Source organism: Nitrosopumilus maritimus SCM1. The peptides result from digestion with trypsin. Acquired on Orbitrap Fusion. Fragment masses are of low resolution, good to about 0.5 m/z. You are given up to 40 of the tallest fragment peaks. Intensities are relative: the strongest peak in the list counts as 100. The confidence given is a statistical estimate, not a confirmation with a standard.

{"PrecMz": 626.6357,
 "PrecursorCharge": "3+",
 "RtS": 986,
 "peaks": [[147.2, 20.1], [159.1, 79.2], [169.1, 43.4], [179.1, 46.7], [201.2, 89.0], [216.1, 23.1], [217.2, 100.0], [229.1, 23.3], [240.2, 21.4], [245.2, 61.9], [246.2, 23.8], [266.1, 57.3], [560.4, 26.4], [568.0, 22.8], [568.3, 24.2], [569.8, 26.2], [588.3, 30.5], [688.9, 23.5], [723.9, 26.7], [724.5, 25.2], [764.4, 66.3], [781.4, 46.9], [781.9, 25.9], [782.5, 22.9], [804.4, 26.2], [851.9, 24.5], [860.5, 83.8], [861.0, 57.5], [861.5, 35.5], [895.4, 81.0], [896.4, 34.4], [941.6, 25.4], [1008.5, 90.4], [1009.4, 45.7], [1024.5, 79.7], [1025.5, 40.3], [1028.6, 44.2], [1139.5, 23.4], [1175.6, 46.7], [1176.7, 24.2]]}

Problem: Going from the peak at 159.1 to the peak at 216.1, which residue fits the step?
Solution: They sit 57.0 apart, and that matches glycine (G) (residue mass 57.0).

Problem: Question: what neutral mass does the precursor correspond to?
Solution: Neutral mass = 3 × (m/z − 1.00728) = 1876.885 Da.

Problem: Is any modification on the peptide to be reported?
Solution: No, nothing to report.

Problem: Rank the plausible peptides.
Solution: SAGTDATVFSHGDEGVTVK
Probability correct: 0.99

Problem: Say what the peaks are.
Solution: 147.2 y1 | 804.4 y8 | 941.6 y9 | 1028.6 y10 | 1175.6 y11 | 588.3 y11++ | 723.9 y14++ | 781.4 y15++ | 860.5 y17++ | 159.1 b2 | 216.1 b3 | 229.1 y2-NH3 | 1176.7 y11 isotope

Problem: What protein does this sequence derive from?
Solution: Large ribosomal subunit protein uL2 (rpl2, A9A141), residues 123 to 141.

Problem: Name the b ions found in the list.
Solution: b2 and b3.